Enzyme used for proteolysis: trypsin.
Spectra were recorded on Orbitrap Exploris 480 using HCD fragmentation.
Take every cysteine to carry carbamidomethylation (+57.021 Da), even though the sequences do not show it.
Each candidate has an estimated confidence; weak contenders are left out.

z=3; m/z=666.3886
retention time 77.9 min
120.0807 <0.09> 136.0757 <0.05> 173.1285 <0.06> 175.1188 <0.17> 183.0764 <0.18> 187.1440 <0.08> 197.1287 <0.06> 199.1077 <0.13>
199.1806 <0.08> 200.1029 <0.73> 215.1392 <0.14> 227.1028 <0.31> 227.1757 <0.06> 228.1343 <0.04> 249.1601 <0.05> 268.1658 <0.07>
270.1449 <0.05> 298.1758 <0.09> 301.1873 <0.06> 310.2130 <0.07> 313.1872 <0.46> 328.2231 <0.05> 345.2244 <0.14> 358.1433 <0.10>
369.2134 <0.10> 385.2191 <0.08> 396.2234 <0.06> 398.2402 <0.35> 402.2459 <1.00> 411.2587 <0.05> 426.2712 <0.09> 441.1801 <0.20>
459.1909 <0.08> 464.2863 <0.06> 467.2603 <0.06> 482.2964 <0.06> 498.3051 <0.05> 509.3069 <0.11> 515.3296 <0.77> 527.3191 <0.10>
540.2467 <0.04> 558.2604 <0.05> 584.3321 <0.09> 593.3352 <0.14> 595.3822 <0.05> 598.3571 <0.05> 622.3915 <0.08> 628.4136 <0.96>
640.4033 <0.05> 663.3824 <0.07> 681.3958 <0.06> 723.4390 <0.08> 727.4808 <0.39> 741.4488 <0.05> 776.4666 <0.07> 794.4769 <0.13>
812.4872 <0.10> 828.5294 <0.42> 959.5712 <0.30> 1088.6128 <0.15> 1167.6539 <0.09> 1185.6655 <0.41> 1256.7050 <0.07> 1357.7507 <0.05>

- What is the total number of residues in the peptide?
  Residue count: 19.

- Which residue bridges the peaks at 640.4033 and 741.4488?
  gap=101.0455; residue=threonine (T); residue mass=101.0477

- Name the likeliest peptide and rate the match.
  AQLLTLTAPEMTVLLGGLR - very high, 99%

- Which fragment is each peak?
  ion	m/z
y1	175.1188
b2-NH3	183.0764
int. LT-CO	187.1440
int. LT-H2O	197.1287
int. PE-CO	199.1077
int. LL-CO	199.1806
b2	200.1029
int. LT	215.1392
int. PE	227.1028
int. LL	227.1757
int. LGG	228.1343
int. TAP	270.1449
int. LLT-H2O	310.2130
b3	313.1872
int. LLT	328.2231
y3	345.2244
int. PEM	358.1433
y4-NH3	385.2191
y4	402.2459
b4	426.2712
int. PEMT	459.1909
y5-NH3	498.3051
b5-H2O	509.3069
y5	515.3296
b5	527.3191
int. PEMTV	558.2604
y11-H2O^2	584.3321
y11^2	593.3352
b6-H2O	622.3915
y6	628.4136
b6	640.4033
b7-H2O	723.4390
y7	727.4808
b7	741.4488
b8-H2O	794.4769
b8	812.4872
y8	828.5294
y9	959.5712
y10	1088.6128
y11-H2O	1167.6539
y11	1185.6655
y12	1256.7050
y13	1357.7507

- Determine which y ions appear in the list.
  y1, y3, y4, y5, y6, y7, y8, y9, y10, y11, y12 and y13.

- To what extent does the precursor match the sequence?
  Theoretical m/z = 666.3870, thus error = +2.4 ppm.

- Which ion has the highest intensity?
  m/z 402.2459 corresponds to y4, i.e. the last 4 residues (GGLR), charge 1+.

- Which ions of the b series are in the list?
  b2, b3, b4, b5, b6, b7 and b8.